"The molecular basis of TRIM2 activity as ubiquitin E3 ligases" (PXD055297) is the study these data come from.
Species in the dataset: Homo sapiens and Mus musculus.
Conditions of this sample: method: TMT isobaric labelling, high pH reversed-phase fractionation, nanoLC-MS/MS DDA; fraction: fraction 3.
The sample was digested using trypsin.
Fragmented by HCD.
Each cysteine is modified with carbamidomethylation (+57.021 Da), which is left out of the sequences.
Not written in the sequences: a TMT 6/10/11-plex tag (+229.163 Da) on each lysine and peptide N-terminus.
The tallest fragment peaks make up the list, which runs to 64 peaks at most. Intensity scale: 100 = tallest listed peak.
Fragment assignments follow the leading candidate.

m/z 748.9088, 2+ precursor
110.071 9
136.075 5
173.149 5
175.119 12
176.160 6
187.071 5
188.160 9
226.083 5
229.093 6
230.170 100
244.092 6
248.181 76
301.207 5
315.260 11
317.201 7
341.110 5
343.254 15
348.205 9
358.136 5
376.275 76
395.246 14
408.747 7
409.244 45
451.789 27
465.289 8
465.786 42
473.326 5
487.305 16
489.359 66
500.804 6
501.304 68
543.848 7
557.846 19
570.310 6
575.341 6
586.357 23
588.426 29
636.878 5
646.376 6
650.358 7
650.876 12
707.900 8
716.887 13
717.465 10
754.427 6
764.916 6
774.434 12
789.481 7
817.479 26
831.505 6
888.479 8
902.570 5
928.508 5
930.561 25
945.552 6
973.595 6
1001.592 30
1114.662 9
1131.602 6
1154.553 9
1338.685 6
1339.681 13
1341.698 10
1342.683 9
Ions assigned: {"175.119": "y1 +R", "1154.553": "y10", "343.254": "b1 +L", "575.341": "b3 +MT", "646.376": "b4 +A", "774.434": "b5 +Q", "888.479": "b6 +N", "315.260": "a1", "136.075": "imm(Y)", "230.170": "tag ion"}
ID: LMTAQNLASYR (0.90)
Calculated monoisotopic mass: 1495.8020 Da
Mass error: +0.7 ppm
Share of listed intensity explained: 18%
Bond coverage: 6 of 10
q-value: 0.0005
Source protein: Histone-lysine N-methyltransferase, H3 lysine-36 specific (Nsd1, O88491)
Location: 823-833
Organism: Mus musculus
Neutral mass: 1495.803 Da
Residues whose order the peaks leave open: M2-T3, L7-Y10